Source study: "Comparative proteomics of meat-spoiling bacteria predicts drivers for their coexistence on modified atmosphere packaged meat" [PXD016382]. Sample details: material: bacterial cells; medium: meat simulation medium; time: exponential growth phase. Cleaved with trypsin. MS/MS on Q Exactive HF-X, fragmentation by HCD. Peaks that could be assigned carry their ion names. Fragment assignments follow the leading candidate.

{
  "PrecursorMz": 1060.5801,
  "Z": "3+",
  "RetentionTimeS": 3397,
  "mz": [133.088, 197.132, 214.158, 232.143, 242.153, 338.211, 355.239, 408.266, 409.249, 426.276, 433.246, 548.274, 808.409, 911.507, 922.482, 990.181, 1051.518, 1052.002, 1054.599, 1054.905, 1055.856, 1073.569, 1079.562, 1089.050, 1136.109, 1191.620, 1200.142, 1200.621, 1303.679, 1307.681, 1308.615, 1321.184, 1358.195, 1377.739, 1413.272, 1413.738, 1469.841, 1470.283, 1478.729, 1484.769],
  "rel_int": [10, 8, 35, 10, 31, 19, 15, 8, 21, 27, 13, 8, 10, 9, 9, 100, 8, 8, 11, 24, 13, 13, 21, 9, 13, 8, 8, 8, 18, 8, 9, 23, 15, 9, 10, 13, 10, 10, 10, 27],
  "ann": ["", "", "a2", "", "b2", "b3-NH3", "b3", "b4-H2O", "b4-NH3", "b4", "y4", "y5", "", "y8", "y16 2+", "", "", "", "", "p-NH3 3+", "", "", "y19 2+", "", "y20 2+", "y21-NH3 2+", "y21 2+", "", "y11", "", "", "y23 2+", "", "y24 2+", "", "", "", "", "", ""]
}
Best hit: QIIAINQQLSNLNAQNITYQHLLDQSAK (90%)
Modified residues: none; Monoisotopic mass: 3178.6735 Da; Precursor mass error: +14.1 ppm; Matched intensity: 50%; Cleavages seen: 12 of 27; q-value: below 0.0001; Precursor neutral mass: 3178.718 Da